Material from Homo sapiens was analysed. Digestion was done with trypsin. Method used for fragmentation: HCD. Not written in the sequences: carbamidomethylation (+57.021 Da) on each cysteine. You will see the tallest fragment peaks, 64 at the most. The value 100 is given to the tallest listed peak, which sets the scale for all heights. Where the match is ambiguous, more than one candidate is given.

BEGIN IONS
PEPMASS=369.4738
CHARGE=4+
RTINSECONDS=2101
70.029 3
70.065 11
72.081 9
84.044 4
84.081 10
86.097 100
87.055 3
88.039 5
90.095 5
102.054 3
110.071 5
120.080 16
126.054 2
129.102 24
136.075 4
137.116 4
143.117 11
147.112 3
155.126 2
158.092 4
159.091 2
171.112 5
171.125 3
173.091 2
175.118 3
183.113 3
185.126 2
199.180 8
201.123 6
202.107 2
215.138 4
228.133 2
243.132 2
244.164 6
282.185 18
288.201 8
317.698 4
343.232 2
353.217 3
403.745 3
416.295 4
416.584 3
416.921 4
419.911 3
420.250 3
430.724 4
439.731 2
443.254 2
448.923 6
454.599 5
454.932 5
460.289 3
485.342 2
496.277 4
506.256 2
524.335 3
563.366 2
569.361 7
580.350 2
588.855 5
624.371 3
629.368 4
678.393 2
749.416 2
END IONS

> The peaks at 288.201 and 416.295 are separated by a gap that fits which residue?
The residue matching the gap of 128.094 is lysine (K), residue mass 128.095.

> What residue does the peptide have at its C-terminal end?
R, that is, arginine.

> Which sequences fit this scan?
LNAEKLKDFKIR (high)

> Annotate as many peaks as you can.
- 84.044: imm(E-H2O)
- 84.081: imm(K-NH3)
- 86.097: imm(L/I)
- 87.055: imm(N)
- 88.039: imm(D)
- 102.054: imm(E)
- 120.080: imm(F)
- 158.092: y1-NH3
- 175.118: y1
- 228.133: b2
- 282.185: y4²⁺
- 288.201: y2
- 403.745: y6²⁺
- 416.295: y3
- 416.584: y10³⁺
- 416.921: y10³⁺ 13C
- 454.599: y11³⁺
- 454.932: y11³⁺ 13C
- 460.289: y7²⁺
- 524.335: y8²⁺
- 563.366: y4
- 588.855: y9²⁺
- 624.371: y10²⁺
- 678.393: y5

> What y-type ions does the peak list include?
y1, y2, y3, y4, y5, y6, y7, y8, y9, y10 and y11.